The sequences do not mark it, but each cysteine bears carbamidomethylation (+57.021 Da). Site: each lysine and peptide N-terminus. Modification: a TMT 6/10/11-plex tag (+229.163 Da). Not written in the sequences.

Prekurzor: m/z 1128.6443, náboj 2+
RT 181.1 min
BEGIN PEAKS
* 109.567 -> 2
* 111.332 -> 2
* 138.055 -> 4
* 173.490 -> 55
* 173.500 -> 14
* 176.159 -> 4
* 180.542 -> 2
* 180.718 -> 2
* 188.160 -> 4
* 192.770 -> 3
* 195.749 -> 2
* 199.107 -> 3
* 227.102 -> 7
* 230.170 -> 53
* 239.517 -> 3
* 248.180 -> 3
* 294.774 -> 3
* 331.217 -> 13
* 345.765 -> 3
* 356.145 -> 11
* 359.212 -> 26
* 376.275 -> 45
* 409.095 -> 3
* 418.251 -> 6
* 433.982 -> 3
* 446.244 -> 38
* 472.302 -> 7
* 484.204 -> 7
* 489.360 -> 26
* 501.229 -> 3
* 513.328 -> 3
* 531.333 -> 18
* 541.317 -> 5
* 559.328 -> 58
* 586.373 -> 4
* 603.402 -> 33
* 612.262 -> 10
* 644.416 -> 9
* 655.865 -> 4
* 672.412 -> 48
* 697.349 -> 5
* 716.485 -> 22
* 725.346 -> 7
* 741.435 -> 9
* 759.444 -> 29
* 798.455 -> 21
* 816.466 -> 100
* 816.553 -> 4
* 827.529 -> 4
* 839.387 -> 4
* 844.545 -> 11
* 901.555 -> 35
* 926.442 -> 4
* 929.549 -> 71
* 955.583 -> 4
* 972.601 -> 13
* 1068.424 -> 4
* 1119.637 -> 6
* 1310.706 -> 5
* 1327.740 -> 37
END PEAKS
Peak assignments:
- 199.11: int(PE-CO)
- 227.10: int(PE)
- 230.17: whole tag
- 331.22: a1
- 356.15: int(PEE)
- 359.21: b1
- 376.28: y1
- 418.25: a2
- 446.24: b2
- 484.20: int(PEEQ)
- 489.36: y2
- 531.33: a3
- 541.32: b3-H2O
- 559.33: b3
- 586.37: y3-NH3
- 603.40: y3
- 612.26: int(PEEQQ)
- 644.42: a4
- 655.87: y9-NH3 2+
- 672.41: b4
- 716.49: y4
- 725.35: int(PEEQQL)
- 741.44: b5-H2O
- 759.44: b5
- 798.46: b6-H2O
- 816.47: b6
- 844.55: y5
- 901.56: a7
- 929.55: b7
- 955.58: y6-NH3
- 972.60: y6
- 1119.64: precursor-H2O 2+
- 1310.71: y9-NH3
- 1327.74: y9
Possible peptides: {"ESLLSGIPEEQQLNLK": "99%"}
Modifications: only the fixed ones
Chemical formula: C94[13C]8H172N22[15N]2O32
Monoisotopic mass: 2255.2779 Da
Intensity explained: 84%
Measured neutral mass: 2255.274 Da

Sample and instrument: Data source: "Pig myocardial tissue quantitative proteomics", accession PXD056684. Sample origin: Sus scrofa domesticus. The digestion used trypsin. For these measurements the instrument was Orbitrap Fusion and fragmentation was done by HCD.